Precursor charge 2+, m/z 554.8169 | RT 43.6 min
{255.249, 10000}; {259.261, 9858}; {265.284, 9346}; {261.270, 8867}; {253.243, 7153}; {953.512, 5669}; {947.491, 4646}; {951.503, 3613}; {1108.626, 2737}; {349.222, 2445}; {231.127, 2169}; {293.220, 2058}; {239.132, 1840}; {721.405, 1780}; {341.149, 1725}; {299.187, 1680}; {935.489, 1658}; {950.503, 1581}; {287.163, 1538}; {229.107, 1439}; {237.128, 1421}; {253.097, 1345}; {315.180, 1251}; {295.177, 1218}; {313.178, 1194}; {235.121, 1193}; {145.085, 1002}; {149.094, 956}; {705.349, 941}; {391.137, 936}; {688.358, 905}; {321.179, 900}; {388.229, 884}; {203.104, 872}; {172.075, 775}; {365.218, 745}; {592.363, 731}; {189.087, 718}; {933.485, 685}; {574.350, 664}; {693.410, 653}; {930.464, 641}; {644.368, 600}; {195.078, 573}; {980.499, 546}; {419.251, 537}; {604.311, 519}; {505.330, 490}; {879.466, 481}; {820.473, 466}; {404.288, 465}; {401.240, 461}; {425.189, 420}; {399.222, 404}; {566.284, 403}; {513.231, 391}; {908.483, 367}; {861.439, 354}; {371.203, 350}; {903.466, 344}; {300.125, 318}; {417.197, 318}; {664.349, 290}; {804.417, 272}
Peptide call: [+304.2071]-VTSEVNR
Reliability: fairly confident
Chemical formula: C40[13C]7H82N12[15N]2O16
Mass error: -1.5 ppm
Residues whose order the peaks leave open: N6-R7
Ions assigned: y3 (388.229), y5 (604.311), y6 (705.349), b1 (404.288), b2 (505.330), b3 (592.363), b4 (721.405), b5 (820.473), y3-NH3 (371.203), b3-H2O (574.350), a4 (693.410), prec (1108.626)

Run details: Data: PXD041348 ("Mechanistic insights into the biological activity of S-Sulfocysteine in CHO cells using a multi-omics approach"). Sample origin: Cricetulus griseus. Experimental condition: run type: fraction series; strain: CHO-K1 GS; material: cells; extract: tryptic peptides, high pH reversed-phase fraction; fraction: fraction 1. Enzyme used for proteolysis: trypsin. The mass spectrometer was timsTOF Pro.